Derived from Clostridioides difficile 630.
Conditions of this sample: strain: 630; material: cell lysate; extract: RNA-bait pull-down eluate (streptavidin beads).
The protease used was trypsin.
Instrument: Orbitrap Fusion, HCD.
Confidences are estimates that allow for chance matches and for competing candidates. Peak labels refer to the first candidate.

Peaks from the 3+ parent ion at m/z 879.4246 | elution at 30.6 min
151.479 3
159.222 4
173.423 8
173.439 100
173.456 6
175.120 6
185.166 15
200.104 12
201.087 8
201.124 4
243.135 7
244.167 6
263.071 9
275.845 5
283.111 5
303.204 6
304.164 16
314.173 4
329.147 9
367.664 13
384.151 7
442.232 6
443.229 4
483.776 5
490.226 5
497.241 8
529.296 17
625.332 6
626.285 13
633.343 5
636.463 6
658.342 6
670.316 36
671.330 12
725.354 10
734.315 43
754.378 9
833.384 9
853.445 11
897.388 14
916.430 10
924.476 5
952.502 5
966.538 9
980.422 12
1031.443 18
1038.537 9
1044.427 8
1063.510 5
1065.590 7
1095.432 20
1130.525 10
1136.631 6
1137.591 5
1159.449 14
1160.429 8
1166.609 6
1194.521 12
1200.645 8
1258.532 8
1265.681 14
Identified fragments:
| m/z | ion |
|---|---|
| 175.12 | y1+ +R |
| 304.16 | y2+ +E |
| 490.23 | y4+ +GE |
| 734.32 | y6+ +PM(+15.99) |
| 367.66 | y6++ |
| 897.39 | y7+ +Y |
| 1044.43 | y8+ +M(+15.99) |
| 1159.45 | y9+ +D |
| 1258.53 | y10+ +V |
| 966.54 | b9+ |
| 483.78 | b9++ |
| 1065.59 | b10+ +V |
| 1136.63 | b11+ +A |
| 1265.68 | b12+ +E |
| 633.34 | b12++ |
| 670.32 | y6-CH4SO+ |
| 833.38 | y7-CH4SO+ |
| 980.42 | y8-CH4SO+ |
| 1194.52 | y10-CH4SO+ |
| 185.17 | a2+ |
| 314.17 | int. AEL |
| 497.24 | int. PGDNI |
| 626.29 | int. PGDNIE |
Assignment: VIKPGDNIEVAELVDM(+15.99)YPM(+15.99)GEER 0.99
Modified residues: oxidation on M16 and oxidation on M19
Precursor error: +0.4 ppm
Intensity explained: 42%
Bond coverage: 12 of 22
Protein: Electron transfer protein (prdC, Q17ZZ2)
Location: 170-192
Order taken from the database: V1-E9, P18-M19, G20-E21